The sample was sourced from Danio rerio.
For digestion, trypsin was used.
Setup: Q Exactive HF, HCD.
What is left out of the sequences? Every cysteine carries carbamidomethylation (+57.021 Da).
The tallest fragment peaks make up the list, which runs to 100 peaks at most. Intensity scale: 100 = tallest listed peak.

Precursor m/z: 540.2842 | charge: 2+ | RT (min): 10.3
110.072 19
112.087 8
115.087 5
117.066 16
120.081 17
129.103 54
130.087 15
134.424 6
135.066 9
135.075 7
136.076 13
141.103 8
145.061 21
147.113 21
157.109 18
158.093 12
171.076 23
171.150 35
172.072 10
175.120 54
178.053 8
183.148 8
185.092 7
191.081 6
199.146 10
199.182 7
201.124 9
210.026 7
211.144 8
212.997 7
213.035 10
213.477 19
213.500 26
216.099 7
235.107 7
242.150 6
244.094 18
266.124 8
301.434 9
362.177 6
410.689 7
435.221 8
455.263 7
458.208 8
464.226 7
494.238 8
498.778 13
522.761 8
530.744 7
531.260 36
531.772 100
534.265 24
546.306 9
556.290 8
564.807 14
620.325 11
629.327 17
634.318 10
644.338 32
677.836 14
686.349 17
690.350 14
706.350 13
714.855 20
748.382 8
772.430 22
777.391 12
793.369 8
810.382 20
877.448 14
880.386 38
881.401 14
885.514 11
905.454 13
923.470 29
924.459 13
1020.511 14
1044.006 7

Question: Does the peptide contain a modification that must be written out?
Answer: No, none.

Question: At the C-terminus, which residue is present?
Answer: R, arginine.

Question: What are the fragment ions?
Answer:
175.12  y1 +R
534.27  y5
810.38  y7 +FE
923.47  y8 +L
546.31  b4
777.39  b7 +GSS
905.45  b8 +Q
157.11  y1-H2O
158.09  y1-NH3
531.77  p-NH3^2
112.09  imm R-NH3
120.08  imm F

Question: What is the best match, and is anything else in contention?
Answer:
* RLFEGSSQR	very strong, 99%

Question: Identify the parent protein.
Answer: poly(ADP-ribose) glycohydrolase (parga, E7F2B6), residues 457 to 465.

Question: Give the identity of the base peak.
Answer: The ion p-NH3^2 accounts for m/z 531.772: the whole peptide after loss of ammonia.

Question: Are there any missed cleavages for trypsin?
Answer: Yes; the enzyme missed 1, after R1.

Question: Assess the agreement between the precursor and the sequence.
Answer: Expected m/z 540.2833; deviation +1.8 ppm.